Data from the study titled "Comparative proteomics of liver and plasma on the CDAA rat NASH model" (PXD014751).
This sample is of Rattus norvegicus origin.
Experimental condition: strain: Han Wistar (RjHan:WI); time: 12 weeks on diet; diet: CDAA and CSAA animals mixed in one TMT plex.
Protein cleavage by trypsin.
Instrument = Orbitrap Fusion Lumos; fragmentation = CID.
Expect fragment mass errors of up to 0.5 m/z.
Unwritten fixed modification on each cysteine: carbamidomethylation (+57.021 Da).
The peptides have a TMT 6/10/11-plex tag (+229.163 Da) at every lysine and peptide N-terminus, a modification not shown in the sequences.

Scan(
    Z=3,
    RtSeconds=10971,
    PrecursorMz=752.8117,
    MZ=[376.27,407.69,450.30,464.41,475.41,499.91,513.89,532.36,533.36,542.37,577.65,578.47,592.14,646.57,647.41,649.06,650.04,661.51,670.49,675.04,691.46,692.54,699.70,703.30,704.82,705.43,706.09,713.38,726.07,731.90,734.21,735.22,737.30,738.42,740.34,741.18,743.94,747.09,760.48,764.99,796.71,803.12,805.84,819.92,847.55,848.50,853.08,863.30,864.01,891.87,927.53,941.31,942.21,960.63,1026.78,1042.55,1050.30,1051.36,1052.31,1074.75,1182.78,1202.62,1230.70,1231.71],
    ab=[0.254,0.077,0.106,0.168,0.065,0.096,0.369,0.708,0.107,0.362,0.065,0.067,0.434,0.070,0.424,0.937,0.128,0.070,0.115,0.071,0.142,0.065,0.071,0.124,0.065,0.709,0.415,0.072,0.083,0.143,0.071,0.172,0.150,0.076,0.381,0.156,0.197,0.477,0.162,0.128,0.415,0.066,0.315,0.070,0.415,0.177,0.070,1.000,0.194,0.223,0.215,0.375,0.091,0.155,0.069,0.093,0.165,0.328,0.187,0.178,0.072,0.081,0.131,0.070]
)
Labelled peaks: {"376.27": "y1", "475.41": "y2", "532.36": "y3", "647.41": "y4", "760.48": "y5", "847.55": "y6", "960.63": "y7", "1074.75": "y8", "1230.70": "y10", "407.69": "b4 2+", "927.53": "b5", "464.41": "b5 2+", "1026.78": "b6", "513.89": "b6 2+", "542.37": "b7 2+", "1182.78": "b8", "592.14": "b8 2+", "649.06": "b9 2+", "705.43": "b10 2+", "805.84": "b12 2+", "863.30": "b13 2+", "891.87": "b14 2+", "941.31": "b15 2+", "578.47": "y9-H2O 2+", "796.71": "b12-H2O 2+", "747.09": "precursor-H2O 3+", "533.36": "y3 isotope", "848.50": "y6 isotope", "1231.71": "y10 isotope"}
Plausible peptides: {"GKLGLVGVNLSLDGVK": "almost certain, 99%"}
Calculated mass: 2255.4185 Da
Mass error: -2.3 ppm
Bonds covered: 12 of 15
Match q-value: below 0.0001
From protein: ATP-citrate synthase (Acly, P16638)
Protein positions: 67-82
Residues the ladder does not order: G1-G4